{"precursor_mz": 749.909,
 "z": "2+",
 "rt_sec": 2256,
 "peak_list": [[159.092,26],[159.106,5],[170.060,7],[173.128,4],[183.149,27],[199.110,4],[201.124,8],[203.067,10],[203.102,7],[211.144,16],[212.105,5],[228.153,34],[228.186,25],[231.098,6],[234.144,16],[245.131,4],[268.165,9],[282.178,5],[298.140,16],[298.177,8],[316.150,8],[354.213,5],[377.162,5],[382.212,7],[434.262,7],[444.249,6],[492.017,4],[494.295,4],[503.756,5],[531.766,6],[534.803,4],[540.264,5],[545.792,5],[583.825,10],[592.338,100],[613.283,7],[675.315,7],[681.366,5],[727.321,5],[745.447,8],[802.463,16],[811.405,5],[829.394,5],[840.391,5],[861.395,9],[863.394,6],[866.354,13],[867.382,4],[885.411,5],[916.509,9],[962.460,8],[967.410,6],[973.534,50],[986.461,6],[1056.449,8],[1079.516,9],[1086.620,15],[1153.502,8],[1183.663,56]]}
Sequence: DSIPLGNGPTLSLSK (0.99)
Modified residues: none | Bonds covered: 9 of 14 | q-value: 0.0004 | Source protein: Basal cell adhesion molecule (BCAM, A0A9L0SUV9) | Neutral mass: 1497.803 Da
Annotation: 234.144 is y2 | 434.262 is y4 | 745.447 is y7 | 802.463 is y8 | 916.509 is y9 | 973.534 is y10 | 1086.620 is y11 | 1183.663 is y12 | 592.338 is y12²⁺ | 203.067 is b2 | 316.150 is b3 | 534.803 is y11-H2O²⁺ | 583.825 is y12-NH3²⁺ | 298.140 is b3-H2O | 173.128 is SI-CO internal | 183.149 is IP-CO internal | 201.124 is SI internal | 211.144 is IP internal | 268.165 is PLG internal | 298.177 is SIP internal | 382.212 is PLGN internal

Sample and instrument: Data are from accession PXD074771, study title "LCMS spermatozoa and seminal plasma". Sample species: Equus caballus. Recorded for this sample: material: seminal plasma. Proteolytic enzyme: trypsin. The instrument in this experiment was Q Exactive HF; ions were fragmented by HCD.